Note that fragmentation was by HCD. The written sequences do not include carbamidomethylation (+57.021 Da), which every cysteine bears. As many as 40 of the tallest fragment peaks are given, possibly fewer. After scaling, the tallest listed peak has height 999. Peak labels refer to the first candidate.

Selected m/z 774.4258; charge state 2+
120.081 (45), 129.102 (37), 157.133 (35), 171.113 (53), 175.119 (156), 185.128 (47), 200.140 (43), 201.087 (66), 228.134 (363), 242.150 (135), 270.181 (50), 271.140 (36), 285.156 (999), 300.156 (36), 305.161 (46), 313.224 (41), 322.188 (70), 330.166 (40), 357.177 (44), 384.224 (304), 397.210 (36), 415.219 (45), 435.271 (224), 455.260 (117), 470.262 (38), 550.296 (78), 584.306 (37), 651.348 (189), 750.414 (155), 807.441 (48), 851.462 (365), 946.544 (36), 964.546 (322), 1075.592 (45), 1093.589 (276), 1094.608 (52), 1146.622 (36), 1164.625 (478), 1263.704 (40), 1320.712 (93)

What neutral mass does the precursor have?
With 1.00728 as the proton mass, (m/z − 1.00728) × 2 = 1546.837 Da.

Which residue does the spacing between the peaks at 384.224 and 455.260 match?
Delta = 71.036; match: alanine (A) (residue mass 71.037).

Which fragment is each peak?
{"y1": 175.119, "y2": 322.188, "y3": 435.271, "y4": 550.296, "y5": 651.348, "y6": 750.414, "y7": 851.462, "y8": 964.546, "y9": 1093.589, "y10": 1164.625, "y11": 1263.704, "y12": 1320.712, "b2": 228.134, "b3": 285.156, "b4": 384.224, "b5": 455.260, "b6": 584.306, "y2-NH3": 305.161, "y8-H2O": 946.544, "y10-H2O": 1146.622, "a2": 200.140, "internal-LG": 171.113, "internal-AE": 201.087, "internal-LGV": 270.181, "internal-VAE": 300.156, "internal-TDL": 330.166, "internal-GVAE": 357.177, "internal-AELT": 415.219, "Imm-F": 120.081}

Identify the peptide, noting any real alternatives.
(carb)-ALGVAELTVTDLFR
How sure: 0.99

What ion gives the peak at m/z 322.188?
The peak at m/z 322.188 belongs to y2, i.e. the last 2 residues (FR), charge 1+.

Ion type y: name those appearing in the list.
y1, y2, y3, y4, y5, y6, y7, y8, y9, y10, y11 and y12.

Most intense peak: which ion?
m/z 285.156 corresponds to b3, i.e. the first 3 residues (ALG), charge 1+.

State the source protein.
Lysophosphatidylcholine acyltransferase 1 (LPCAT1, Q8NF37), residues 448 to 461.